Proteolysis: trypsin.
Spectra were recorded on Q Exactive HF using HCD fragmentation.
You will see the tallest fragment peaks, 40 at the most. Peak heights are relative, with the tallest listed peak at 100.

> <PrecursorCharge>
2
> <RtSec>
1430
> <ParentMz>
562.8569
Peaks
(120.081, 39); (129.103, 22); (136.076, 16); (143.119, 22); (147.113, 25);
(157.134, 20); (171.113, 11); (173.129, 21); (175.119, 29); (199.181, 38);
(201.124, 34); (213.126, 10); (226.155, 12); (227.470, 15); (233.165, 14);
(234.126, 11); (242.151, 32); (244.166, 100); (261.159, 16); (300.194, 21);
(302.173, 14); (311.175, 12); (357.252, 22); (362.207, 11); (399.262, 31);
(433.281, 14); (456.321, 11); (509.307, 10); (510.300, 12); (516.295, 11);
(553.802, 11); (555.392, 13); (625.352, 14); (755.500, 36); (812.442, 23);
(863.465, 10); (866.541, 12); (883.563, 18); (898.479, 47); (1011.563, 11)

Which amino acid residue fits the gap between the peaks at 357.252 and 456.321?
The gap equals 99.069 and corresponds to valine (V), which has a residue mass of 99.068.

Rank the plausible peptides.
AGIQSIVVIPK (99%)

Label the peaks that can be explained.
| m/z | ion |
|---|---|
| 147.113 | y1 |
| 244.166 | y2 |
| 357.252 | y3 |
| 456.321 | y4 |
| 555.392 | y5 |
| 755.500 | y7 |
| 883.563 | y8 |
| 242.151 | b3 |
| 129.103 | y1-18 |
| 226.155 | y2-18 |
| 866.541 | y8-17 |
| 433.281 | y8-18^2+ |
| 300.194 | internal SIV |
| 399.262 | internal SIVV |